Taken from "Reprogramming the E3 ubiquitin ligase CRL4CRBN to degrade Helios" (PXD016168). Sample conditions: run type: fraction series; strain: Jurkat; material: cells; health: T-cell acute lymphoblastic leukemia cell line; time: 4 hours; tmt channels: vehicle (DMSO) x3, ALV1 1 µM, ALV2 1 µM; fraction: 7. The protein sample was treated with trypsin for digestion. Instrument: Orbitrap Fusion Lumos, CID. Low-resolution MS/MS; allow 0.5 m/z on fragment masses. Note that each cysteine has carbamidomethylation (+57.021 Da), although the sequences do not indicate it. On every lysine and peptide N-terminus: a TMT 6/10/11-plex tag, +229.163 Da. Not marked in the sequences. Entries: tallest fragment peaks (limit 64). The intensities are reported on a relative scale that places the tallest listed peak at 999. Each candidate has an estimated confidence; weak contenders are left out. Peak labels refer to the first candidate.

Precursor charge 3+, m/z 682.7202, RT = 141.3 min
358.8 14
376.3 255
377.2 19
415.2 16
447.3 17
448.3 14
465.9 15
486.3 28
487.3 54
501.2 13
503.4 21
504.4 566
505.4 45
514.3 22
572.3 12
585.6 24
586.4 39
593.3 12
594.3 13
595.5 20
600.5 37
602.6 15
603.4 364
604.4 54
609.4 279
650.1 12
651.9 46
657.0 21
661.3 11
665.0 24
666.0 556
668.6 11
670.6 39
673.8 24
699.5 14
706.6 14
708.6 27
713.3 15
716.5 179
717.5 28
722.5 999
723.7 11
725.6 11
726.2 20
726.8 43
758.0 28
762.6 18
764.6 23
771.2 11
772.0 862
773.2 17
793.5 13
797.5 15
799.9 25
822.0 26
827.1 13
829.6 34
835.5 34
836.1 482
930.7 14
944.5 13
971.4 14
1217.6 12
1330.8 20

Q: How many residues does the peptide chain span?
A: 14 amino acid residues.

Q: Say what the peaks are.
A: 376.3 = y1 +K, 504.4 = y2 +Q, 603.4 = y3 +V, 716.5 = y4 +L, 829.6 = y5 +I, 514.3 = b2 +HF, 1217.6 = b9, 609.4 = b9(2+), 1330.8 = b10 +I, 666.0 = b10(2+), 722.5 = b11(2+) +L, 772.0 = b12(2+) +V, 836.1 = b13(2+) +Q, 487.3 = y2-NH3, 586.4 = y3-NH3, 758.0 = y12-H2O(2+), 600.5 = b9-H2O(2+), 657.0 = b10-H2O(2+), 377.2 = y1 isotope, 505.4 = y2 isotope, 604.4 = y3 isotope, 717.5 = y4 isotope

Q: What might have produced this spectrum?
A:
* HFPGEFGSEILVQK, 0.99

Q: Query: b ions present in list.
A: b2, b9, b10, b11, b12 and b13.

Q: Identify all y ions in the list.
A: y1, y2, y3, y4 and y5.

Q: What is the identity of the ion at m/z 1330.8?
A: The peak at m/z 1330.8 comes from b10, that is, the first 10 residues (HFPGEFGSEI), charge 1+.